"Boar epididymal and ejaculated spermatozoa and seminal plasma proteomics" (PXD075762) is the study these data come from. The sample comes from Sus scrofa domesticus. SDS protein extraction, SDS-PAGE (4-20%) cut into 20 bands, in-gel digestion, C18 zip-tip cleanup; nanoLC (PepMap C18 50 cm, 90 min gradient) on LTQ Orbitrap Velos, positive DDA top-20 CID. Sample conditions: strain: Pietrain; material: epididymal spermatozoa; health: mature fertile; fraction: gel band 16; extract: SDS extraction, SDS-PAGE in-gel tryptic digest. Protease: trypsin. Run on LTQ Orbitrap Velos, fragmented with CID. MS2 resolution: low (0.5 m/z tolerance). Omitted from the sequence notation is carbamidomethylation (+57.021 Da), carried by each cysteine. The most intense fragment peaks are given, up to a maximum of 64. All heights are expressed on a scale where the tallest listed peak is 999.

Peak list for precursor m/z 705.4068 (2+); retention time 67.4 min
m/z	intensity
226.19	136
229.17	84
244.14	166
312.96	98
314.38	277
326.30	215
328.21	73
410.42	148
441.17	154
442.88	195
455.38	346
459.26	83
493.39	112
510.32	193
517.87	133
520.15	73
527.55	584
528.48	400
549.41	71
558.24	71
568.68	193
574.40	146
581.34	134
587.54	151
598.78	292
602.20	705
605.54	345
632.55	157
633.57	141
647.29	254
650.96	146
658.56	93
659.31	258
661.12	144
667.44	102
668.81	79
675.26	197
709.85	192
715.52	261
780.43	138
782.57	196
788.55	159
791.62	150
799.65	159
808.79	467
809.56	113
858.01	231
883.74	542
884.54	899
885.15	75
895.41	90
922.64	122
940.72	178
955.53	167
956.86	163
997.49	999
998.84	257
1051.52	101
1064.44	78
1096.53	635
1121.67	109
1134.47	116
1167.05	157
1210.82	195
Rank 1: SLLVNPALFPNPK (0.90)
Mods: none
Molecular formula: C67H108N16O17
Calculated mass: 1408.8078 Da
Mass error: -6.2 ppm
Share of listed intensity explained: 42%
Marked peaks: {"244.14": "y2", "455.38": "y4", "602.20": "y5", "715.52": "y6", "883.74": "y8", "997.49": "y9", "1096.53": "y10", "605.54": "y11++", "314.38": "b3", "527.55": "b5", "808.79": "b8", "955.53": "b9", "226.19": "y2-H2O", "510.32": "b5-NH3", "791.62": "b8-NH3"}